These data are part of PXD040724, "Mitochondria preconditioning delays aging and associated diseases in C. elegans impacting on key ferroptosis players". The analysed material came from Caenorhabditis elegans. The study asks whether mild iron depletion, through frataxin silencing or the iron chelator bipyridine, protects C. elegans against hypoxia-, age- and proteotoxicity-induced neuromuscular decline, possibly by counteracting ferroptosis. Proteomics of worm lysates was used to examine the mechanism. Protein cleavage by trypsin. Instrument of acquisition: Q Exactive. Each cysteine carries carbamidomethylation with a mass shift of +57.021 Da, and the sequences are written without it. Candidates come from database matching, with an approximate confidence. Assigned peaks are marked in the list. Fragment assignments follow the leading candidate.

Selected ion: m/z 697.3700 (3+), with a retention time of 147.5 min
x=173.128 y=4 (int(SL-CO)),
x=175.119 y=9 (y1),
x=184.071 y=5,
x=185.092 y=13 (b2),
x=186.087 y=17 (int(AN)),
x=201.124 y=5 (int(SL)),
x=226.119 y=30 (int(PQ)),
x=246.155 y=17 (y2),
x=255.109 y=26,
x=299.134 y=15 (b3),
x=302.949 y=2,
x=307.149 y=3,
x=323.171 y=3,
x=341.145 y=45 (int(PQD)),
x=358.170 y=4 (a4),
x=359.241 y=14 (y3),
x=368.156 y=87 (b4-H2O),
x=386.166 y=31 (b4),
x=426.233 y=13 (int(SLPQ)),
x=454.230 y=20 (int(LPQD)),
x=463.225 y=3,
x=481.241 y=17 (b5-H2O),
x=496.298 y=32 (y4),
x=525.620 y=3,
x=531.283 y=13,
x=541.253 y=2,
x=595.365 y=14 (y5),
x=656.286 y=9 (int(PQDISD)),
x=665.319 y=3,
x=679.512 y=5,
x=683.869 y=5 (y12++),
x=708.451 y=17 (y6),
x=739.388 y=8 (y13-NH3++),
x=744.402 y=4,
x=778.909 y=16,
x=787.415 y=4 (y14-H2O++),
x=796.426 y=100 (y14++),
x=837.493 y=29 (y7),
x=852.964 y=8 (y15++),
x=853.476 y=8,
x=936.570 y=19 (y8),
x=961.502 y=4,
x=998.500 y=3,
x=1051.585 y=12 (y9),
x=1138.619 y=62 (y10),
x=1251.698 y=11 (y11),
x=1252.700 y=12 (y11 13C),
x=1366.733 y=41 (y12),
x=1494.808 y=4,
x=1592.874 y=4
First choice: (+42.01)-AANSLPQDISDVELVHLAR
Certainty: firm, 99%
Modifications: acetylation on the N-terminus
Theoretical neutral mass: 2089.0804 Da
Intensity explained: 87%
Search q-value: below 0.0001
From protein: Cytidine deaminase (cdd-2, Q20628)
Position in protein: 2-20
Organism: Caenorhabditis elegans